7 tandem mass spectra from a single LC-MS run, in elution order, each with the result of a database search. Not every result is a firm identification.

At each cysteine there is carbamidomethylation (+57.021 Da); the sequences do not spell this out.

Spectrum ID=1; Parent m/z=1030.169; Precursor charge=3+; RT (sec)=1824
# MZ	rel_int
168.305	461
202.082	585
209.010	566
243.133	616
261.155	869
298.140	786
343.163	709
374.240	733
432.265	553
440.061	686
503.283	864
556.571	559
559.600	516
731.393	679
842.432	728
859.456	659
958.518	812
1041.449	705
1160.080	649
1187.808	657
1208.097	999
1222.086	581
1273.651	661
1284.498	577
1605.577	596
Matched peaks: 261.155 (y2), 374.240 (y3), 503.283 (y4), 731.393 (y6), 859.456 (y7), 958.518 (y8), 842.432 (y7-NH3), 298.140 (b3-H2O), 343.163 (internal-LDN)
First choice: DSLDNLNSNLNEKENTSNKVQDIEINK 60%

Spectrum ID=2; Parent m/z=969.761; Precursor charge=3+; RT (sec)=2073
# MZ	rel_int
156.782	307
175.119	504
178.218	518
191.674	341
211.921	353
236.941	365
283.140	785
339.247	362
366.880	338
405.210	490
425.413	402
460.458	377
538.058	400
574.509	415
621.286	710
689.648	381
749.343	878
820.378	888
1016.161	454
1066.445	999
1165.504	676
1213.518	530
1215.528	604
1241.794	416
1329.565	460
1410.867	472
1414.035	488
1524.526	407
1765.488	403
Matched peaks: 175.119 (y1), 405.210 (y3), 621.286 (y5), 749.343 (y6), 820.378 (y7), 1066.445 (y9), 1213.518 (y10), 1165.504 (y19++), 283.140 (internal-PGQ)
First choice: KGYQTIM[Oxidation]M[Oxidation]PGQYTYFDMAQSETER 90%
Calculated mass: 2906.2561 Da; Bonds covered: 8 of 23

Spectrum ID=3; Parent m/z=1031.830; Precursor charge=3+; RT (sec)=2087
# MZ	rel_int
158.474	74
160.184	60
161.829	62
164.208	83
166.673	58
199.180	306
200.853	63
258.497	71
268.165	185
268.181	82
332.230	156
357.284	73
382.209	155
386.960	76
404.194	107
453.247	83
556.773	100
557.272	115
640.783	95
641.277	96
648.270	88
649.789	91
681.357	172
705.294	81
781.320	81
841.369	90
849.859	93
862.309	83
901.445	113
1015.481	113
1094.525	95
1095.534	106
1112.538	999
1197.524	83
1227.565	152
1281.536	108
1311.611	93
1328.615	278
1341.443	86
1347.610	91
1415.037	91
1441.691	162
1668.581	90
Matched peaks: 332.230 (y3), 681.357 (y6), 901.445 (y8), 1015.481 (y9), 1112.538 (y10), 556.773 (y10++), 1227.565 (y11), 1328.615 (y12), 1441.691 (y13), 1094.525 (y10-H2O), 199.180 (a2), 268.165 (internal-IPG), 382.209 (internal-PGLN), 453.247 (internal-PGLNA), 557.272 (y10++ 13C), 1095.534 (y10-H2O 13C)
First choice: IIPGLNAGSDENQNTQITDPNGYSFDGKK 90%
Calculated mass: 3092.4687 Da; Bonds covered: 8 of 28

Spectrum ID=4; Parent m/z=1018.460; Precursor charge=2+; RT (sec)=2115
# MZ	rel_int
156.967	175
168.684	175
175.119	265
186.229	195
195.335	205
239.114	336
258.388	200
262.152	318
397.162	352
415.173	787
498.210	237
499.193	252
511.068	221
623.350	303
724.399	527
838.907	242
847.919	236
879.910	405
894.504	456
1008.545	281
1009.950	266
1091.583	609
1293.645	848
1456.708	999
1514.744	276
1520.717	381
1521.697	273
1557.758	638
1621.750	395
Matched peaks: 175.119 (y1), 262.152 (y2), 623.350 (y5), 724.399 (y6), 894.504 (y8), 1008.545 (y9), 1520.717 (y13), 1621.750 (y14), 879.910 (y15++), 415.173 (b3), 1091.583 (y10-CH4SO), 1293.645 (y12-CH4SO), 1456.708 (y13-CH4SO), 1557.758 (y14-CH4SO), 397.162 (b3-H2O), 498.210 (b4-H2O), 499.193 (b4-NH3), 1009.950 (prec-NH3++), 239.114 (internal-HT)
First choice: YNHTYSDM[Oxidation]NGITTFISR 99%
Calculated mass: 2034.9105 Da; Bonds covered: 9 of 16

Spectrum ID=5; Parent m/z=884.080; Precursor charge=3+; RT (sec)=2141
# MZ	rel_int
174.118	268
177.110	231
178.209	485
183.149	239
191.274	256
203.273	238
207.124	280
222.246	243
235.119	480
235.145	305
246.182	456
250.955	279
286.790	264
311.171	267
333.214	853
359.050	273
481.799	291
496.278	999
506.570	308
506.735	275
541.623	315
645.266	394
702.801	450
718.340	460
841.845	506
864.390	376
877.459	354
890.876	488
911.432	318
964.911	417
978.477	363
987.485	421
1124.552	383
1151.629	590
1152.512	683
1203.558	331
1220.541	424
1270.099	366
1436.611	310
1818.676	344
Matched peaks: 246.182 (y2), 333.214 (y3), 496.278 (y4), 987.485 (y8), 1220.541 (y19++), 1124.552 (b9), 183.149 (a2)
First choice: IPHTDRQEFYNDFNDYVYSVK 90%
Calculated mass: 2649.2136 Da; Bonds covered: 6 of 20

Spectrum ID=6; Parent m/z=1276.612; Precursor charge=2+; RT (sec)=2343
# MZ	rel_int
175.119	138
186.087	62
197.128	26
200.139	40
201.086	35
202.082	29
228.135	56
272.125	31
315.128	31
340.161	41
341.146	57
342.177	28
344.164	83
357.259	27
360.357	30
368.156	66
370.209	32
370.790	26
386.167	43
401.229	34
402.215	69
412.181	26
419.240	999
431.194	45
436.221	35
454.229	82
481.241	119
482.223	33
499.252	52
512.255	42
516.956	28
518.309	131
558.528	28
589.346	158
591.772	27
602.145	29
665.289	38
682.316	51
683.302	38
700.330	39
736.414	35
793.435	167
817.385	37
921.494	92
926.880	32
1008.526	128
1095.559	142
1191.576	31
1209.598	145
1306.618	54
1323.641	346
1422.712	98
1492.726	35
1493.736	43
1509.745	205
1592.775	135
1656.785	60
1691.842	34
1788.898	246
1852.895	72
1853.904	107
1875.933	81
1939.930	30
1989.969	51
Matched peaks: 175.119 (y1), 419.240 (y3), 518.309 (y4), 589.346 (y5), 736.414 (y6), 793.435 (y7), 921.494 (y8), 1008.526 (y9), 1095.559 (y10), 1209.598 (y11), 1323.641 (y12), 1422.712 (y13), 1509.745 (y14), 1656.785 (y15), 1852.895 (y17), 1939.930 (y18), 201.086 (b2), 272.125 (b3), 386.167 (b4), 499.252 (b5), 700.330 (b7), 401.229 (y3-H2O), 402.215 (y3-NH3), 1306.618 (y12-NH3), 1492.726 (y14-NH3), 1592.775 (y15-CH4SO), 1691.842 (y16-CH4SO), 1788.898 (y17-CH4SO), 1875.933 (y18-CH4SO), 1989.969 (y19-CH4SO), 368.156 (b4-H2O), 481.241 (b5-H2O), 482.223 (b5-NH3), 682.316 (b7-H2O), 683.302 (b7-NH3), 186.087 (internal-AN), 197.128 (internal-PV), 200.139 (internal-NL-CO), 202.082 (internal-NS), 228.135 (internal-NL), 342.177 (internal-NLN), 344.164 (internal-PVM[Oxidation]), 370.209 (internal-AANL), 431.194 (internal-SPVM[Oxidation]), 1493.736 (y14-NH3 13C), 1853.904 (y17 13C)
First choice: EAANLNSPVM[Oxidation]SVNNSSQGFAVPFR 99%
Calculated mass: 2551.2125 Da; Bonds covered: 20 of 23

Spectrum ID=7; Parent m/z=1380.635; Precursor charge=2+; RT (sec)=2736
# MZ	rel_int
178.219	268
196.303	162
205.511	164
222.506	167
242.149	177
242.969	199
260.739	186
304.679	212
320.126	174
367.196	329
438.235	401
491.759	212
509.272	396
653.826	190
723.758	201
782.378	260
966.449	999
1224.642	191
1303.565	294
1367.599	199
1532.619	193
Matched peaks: 367.196 (y3), 438.235 (y4), 509.272 (y5), 782.378 (y7), 1303.565 (y11), 242.149 (b3), 320.126 (internal-GDF)
First choice: LGAAGQGDFLAQADAAGMM[Oxidation]WSWAAGYK 30%; or LGAAGQGDFLAQADAAGM[Oxidation]MWSWAAGYK 30%
Same sequence; the site is what is uncertain.

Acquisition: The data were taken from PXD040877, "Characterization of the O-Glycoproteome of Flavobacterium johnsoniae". Sample species: Flavobacterium johnsoniae UW101. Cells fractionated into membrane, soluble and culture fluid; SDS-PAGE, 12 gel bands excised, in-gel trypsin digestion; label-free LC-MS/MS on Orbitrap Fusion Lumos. Conditions of this sample: strain: UW101; extract: SDS-PAGE gel bands, trypsin digest. Proteins were proteolysed with trypsin. These spectra were measured on Orbitrap Fusion Lumos.